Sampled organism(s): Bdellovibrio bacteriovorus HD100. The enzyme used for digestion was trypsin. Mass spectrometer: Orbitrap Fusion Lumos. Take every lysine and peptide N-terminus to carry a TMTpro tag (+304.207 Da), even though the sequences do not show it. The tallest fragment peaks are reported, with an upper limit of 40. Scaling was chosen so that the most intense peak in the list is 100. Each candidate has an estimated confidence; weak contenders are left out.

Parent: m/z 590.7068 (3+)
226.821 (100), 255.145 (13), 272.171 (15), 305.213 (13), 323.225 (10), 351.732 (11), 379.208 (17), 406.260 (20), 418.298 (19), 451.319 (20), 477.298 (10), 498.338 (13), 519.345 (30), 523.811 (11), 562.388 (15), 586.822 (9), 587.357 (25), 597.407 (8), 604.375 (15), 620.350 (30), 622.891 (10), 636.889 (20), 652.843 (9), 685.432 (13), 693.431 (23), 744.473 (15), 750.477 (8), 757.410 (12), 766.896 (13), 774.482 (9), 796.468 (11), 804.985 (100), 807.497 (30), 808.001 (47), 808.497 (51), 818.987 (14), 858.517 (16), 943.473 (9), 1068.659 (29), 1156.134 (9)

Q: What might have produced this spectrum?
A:
1. IQRPINFVLLPR (very high, 99%)

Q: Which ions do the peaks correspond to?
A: {"255.145": "y2-NH3", "272.171": "y2", "305.213": "intact tag", "351.732": "b3++", "418.298": "b1", "498.338": "y4", "587.357": "b7++", "597.407": "y5", "636.889": "b8++", "685.432": "b3-NH3", "693.431": "b9++", "744.473": "y6", "858.517": "y7", "1068.659": "y9"}

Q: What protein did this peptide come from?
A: Solute-binding protein family 3/N-terminal domain-containing protein (Bd0668, Q6MQ19), residues 309 to 320.

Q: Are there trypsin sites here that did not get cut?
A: Missed cleavages: none.